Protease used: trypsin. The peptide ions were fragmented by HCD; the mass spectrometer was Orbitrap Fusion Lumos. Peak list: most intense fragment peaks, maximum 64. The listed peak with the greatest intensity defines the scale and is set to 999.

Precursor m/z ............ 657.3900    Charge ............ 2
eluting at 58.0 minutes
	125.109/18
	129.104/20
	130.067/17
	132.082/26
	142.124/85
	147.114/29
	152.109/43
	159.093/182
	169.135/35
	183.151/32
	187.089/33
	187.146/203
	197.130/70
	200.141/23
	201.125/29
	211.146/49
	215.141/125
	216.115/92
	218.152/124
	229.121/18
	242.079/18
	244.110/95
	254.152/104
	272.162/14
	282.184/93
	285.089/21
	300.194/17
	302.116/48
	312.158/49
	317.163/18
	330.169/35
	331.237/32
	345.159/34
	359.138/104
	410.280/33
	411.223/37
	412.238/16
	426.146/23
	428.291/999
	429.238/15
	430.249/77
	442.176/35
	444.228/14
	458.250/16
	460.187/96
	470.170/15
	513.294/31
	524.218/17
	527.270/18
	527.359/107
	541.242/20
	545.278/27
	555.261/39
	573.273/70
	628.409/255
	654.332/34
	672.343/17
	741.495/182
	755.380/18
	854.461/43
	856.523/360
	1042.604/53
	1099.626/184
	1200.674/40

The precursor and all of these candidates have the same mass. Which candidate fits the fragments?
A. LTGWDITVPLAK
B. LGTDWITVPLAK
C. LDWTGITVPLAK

Result: A, LTGWDITVPLAK.

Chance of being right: 0.90
Interpreted peaks:
mz,ion
129.104,y1-H2O
147.114,y1
159.093,imm. W
183.151,int(PL-CO)
187.146,a2
197.130,b2-H2O
200.141,y2-H2O
201.125,y2-NH3
211.146,int(PL)
215.141,b2
216.115,int(GW-CO)
218.152,y2
229.121,int(DI)
244.110,int(GW)
254.152,b3-H2O
272.162,b3
282.184,int(PLA)
302.116,int(WD)
312.158,int(DIT-H2O)
330.169,int(DIT)
331.237,y3
345.159,int(TGW)
359.138,int(GWD)
410.280,y4-H2O
428.291,y4
429.238,int(DITV)
460.187,int(TGWD)
513.294,y9-NH3^2+
527.359,y5
545.278,a5
555.261,b5-H2O
573.273,b5
628.409,y6
741.495,y7
856.523,y8
1042.604,y9
1099.626,y10
1200.674,y11